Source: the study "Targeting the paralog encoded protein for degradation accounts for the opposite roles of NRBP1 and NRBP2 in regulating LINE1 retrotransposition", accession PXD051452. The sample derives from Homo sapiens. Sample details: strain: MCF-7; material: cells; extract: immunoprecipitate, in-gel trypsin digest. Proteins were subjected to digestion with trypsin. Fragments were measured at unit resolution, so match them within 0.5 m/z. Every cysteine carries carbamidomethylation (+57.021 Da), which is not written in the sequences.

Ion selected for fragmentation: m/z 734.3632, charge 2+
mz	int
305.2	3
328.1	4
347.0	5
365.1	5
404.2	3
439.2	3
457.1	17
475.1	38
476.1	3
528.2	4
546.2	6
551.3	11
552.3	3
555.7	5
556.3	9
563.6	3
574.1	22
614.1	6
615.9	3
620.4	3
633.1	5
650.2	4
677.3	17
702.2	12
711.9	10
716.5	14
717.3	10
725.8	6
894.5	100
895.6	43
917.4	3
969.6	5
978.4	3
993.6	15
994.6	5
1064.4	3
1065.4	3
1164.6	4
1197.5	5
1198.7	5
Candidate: (+26)-EDGM(ox)VPFVFVGTK
Assignment confidence: very likely, 90%
Modified residues: an acetaldehyde adduct on the N-terminus and oxidation on M4
Mass error: +0.2 ppm
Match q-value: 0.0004
Residues whose order the peaks leave open: E1-D2, P6-V8, G11-K13
Labelled peaks:
| m/z | ion |
|---|---|
| 305.2 | y3 |
| 328.1 | b3 |
| 404.2 | y4 |
| 457.1 | b4-H2O |
| 475.1 | b4 |
| 476.1 | b4 13C |
| 546.2 | a5 |
| 551.3 | y5 |
| 552.3 | y5 13C |
| 556.3 | b5-H2O |
| 574.1 | b5 |
| 894.5 | y8 |
| 895.6 | y8 13C |
| 917.4 | b8 |
| 993.6 | y9 |
| 994.6 | y9 13C |
| 1064.4 | b9 |
| 1065.4 | b9 13C |
| 1197.5 | y11 |